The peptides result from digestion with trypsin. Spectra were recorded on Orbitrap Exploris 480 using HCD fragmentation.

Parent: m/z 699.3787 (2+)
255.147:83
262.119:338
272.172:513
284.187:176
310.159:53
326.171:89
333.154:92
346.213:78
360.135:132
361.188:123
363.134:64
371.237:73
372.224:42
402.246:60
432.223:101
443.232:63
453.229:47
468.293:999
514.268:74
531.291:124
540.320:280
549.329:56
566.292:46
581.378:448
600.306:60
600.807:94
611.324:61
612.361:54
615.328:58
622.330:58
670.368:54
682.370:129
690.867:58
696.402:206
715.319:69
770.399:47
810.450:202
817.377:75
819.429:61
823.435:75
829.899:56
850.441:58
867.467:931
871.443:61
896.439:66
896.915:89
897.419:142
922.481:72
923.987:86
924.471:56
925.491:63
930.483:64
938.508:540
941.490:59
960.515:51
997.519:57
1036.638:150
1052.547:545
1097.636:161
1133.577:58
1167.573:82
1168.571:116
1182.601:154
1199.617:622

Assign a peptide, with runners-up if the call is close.
* VVFNAGNDIPVPR	very high

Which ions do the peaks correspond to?
y2-NH3 255.147; internal-FN 262.119; y2 272.172; internal-DIP 326.171; internal-FNA 333.154; b3 346.213; internal-VFN 361.188; y3 371.237; internal-VFNA 432.223; b4-NH3 443.232; y4 468.293; b5-NH3 514.268; b5 531.291; y5 581.378; y11++ 600.306; p-NH3++ 690.867; y6 696.402; y7 810.450; b8 817.377; y8-NH3 850.441; y8 867.467; b9 930.483; y9 938.508; y10 1052.547; y11-NH3 1182.601; y11 1199.617

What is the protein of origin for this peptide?
Peptidase M1 membrane alanine aminopeptidase domain-containing protein (HNV28_20455, A0A7Y4MSM6), residues 892 to 904 (not unique: other genes encoding it, 1).

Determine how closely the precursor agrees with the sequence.
Calculated m/z 699.3804 implies an error of -2.5 ppm.

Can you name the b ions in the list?
b3, b5, b8 and b9.